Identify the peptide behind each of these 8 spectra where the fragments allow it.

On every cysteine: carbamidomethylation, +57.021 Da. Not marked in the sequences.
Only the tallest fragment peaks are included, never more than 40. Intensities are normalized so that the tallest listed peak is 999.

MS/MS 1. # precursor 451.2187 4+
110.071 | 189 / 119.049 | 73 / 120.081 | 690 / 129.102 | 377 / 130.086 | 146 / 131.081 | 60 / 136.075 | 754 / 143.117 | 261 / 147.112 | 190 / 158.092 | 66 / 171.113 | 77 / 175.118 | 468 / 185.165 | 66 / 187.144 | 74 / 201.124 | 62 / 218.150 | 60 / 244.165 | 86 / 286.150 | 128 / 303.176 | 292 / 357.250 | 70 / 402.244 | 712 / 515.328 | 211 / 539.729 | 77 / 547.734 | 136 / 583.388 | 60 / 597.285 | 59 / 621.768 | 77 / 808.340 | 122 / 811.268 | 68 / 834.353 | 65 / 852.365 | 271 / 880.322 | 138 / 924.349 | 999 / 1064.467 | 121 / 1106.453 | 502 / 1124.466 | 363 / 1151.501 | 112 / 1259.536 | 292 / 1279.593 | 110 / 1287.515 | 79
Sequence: ITHGFSGADLSYIVQR plus a calcium ion in place of two protons (+37.947 Da), site not determined
Conf.: 0.40
Other possibilities: -
Ion assignments:
175.118	y1
303.176	y2
402.244	y3
515.328	y4
924.349	b9
1124.466	b11
1287.515	b12
158.092	y1-NH3
286.150	y2-NH3
1106.453	b11-H2O
187.144	a2
1259.536	a12
201.124	internal-LS
110.071	Imm-H
120.081	Imm-F
136.075	Imm-Y

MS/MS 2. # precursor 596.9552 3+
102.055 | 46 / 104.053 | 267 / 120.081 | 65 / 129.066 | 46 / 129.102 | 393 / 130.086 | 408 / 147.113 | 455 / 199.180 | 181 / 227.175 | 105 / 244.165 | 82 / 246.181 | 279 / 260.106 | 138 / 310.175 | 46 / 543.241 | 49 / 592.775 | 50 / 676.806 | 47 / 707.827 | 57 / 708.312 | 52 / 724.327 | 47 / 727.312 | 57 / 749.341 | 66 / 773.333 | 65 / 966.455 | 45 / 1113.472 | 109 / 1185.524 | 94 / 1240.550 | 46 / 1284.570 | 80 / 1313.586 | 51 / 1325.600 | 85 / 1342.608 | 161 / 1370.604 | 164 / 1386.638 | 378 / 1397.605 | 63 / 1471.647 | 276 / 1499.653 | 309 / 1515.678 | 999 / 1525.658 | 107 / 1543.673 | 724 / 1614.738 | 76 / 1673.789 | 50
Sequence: unassigned

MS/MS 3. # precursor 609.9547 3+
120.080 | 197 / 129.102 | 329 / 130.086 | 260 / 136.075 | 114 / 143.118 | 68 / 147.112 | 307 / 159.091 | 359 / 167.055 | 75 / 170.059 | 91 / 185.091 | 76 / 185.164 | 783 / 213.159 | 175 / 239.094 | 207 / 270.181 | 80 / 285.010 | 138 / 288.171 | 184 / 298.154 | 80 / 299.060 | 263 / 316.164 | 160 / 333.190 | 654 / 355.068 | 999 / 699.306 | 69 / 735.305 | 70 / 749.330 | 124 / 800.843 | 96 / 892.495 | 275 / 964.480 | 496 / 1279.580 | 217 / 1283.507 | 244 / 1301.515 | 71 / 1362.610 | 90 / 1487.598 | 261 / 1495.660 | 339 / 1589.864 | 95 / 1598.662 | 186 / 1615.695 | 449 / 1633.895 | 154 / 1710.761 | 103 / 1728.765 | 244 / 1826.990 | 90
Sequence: VLGIMALLDEGETDWK and a calcium ion in place of two protons (+37.947 Da), position not fixed by the fragments
Conf.: 0.40
Other possibilities: -
Ion assignments:
147.112	y1
333.190	y2
1615.695	y14
1728.765	y15
213.159	b2
270.181	b3
964.480	b9
1279.580	b12
1495.660	b14
129.102	y1-H2O
130.086	y1-NH3
316.164	y2-NH3
1598.662	y14-NH3
1710.761	y15-H2O
1362.610	b13-H2O
185.164	a2
159.091	Imm-W

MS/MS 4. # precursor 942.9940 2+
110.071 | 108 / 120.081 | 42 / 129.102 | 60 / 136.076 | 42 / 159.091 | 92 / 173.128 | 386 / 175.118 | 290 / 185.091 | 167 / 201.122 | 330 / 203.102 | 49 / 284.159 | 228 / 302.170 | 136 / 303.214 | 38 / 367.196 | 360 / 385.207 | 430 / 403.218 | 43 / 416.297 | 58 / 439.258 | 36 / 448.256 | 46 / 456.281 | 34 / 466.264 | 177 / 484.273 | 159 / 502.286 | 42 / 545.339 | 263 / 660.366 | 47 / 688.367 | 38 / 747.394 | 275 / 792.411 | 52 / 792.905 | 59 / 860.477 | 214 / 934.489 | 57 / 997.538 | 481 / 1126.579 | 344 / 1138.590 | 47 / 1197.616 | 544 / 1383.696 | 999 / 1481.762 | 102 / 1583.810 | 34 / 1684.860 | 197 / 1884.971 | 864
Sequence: no confident match

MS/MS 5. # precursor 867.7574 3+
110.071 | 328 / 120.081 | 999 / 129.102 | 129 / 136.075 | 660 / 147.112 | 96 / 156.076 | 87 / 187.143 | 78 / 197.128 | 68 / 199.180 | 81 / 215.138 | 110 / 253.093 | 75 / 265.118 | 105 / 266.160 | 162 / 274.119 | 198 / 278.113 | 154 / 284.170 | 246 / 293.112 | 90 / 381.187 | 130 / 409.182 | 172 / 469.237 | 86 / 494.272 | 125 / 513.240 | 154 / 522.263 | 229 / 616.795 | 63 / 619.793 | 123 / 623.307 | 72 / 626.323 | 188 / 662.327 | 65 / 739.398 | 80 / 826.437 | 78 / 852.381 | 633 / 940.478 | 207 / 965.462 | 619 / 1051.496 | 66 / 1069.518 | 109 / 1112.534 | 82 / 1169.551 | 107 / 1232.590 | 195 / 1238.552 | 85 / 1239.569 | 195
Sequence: not identified

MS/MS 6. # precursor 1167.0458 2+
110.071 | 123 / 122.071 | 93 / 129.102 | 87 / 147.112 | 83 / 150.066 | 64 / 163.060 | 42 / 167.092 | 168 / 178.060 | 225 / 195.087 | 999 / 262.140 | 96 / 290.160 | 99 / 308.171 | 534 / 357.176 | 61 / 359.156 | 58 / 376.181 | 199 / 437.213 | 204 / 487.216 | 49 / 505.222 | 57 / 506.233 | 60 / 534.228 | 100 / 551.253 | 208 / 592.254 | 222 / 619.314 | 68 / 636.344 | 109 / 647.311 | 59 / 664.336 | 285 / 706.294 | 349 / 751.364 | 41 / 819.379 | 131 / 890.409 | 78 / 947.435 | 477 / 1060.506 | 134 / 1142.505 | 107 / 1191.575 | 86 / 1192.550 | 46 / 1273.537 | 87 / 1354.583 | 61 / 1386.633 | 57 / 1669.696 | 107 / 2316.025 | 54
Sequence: GHLQ[Deamidated]NISNNYMIGAINSENDK
Conf.: 0.95
Other possibilities: -
Ion assignments:
147.112	y1
262.140	y2
376.181	y3
505.222	y4
592.254	y5
706.294	y6
819.379	y7
890.409	y8
947.435	y9
1060.506	y10
1191.575	y11
195.087	b2
308.171	b3
437.213	b4
551.253	b5
664.336	b6
751.364	b7
1142.505	b10
1273.537	b11
1386.633	b12
129.102	y1-H2O
359.156	y3-NH3
487.216	y4-H2O
290.160	b3-H2O
534.228	b5-NH3
647.311	b6-NH3
167.092	a2
636.344	a6
357.176	internal-LQ[Deamidated]N
110.071	Imm-H

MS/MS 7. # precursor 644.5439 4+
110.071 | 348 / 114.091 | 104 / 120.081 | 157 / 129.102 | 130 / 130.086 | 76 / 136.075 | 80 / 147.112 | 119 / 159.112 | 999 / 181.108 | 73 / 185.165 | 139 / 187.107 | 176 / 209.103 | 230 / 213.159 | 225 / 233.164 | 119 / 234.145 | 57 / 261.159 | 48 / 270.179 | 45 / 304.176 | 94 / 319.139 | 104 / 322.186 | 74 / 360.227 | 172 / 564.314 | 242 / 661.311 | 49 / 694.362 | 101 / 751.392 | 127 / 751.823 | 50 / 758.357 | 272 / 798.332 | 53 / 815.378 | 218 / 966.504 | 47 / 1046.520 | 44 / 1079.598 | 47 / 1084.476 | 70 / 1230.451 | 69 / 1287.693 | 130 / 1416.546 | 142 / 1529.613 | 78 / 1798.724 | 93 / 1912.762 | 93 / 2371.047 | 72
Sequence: SVEMHHETLEQGLPGDNVGFNVK, carrying a calcium ion in place of two protons (+37.947 Da) at an undetermined site
Conf.: 0.40
Other possibilities: -
Ion assignments:
147.112	y1
360.227	y3
564.314	y5
1046.520	y10
187.107	b2
1416.546	b12
1529.613	b13
1798.724	b16
1912.762	b17
129.102	y1-H2O
130.086	y1-NH3
2371.047	y21-H2O
159.112	a2
319.139	internal-GFN
110.071	Imm-H
120.081	Imm-F

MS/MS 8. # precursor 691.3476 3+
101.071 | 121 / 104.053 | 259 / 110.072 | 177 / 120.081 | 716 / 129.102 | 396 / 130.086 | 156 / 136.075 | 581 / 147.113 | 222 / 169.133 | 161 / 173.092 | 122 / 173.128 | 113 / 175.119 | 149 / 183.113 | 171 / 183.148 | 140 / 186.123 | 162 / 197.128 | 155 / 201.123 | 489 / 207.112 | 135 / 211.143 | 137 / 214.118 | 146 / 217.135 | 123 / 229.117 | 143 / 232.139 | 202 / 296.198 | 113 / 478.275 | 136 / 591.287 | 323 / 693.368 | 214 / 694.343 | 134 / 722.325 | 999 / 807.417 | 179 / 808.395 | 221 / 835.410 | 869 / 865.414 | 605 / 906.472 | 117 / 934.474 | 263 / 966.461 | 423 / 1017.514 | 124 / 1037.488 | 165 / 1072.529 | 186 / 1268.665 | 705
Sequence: RGE[Methyl]AFM[Oxidation]LVTATGDNTFVGR
Conf.: 0.50
Other possibilities: R[Methyl]GEAFM[Oxidation]LVTATGDNTFVGR, probability 0.40
Ion assignments, taking the likeliest candidate:
175.119	y1
232.139	y2
478.275	y4
693.368	y6
808.395	y7
865.414	y8
966.461	y9
1037.488	y10
722.325	b6
835.410	b7
934.474	b8
1017.514	b9-H2O
807.417	a7
173.092	internal-TA
173.128	internal-VT-CO
183.113	internal-VT-H2O
201.123	internal-VT
104.053	Imm-M
120.081	Imm-F

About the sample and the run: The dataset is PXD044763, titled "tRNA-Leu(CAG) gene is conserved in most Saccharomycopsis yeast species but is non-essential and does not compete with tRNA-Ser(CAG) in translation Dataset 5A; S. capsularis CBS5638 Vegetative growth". Sample from Saccharomycopsis capsularis. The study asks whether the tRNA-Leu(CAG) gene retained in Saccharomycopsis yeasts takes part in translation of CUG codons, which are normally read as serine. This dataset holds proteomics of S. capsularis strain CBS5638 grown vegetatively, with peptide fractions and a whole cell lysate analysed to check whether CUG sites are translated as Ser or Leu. Cells scraped from YPD agar; Preomics iST lysis, LysC/trypsin digestion, with or without iST column fractionation; C18 nanoLC (60 or 180 min gradient) on Q Exactive, data-dependent top-12 HCD. Protease for the digest: trypsin. MS/MS acquired on Q Exactive. The peak lists were processed by MaxQuant, which moves fragments of known charge to their 1+ m/z.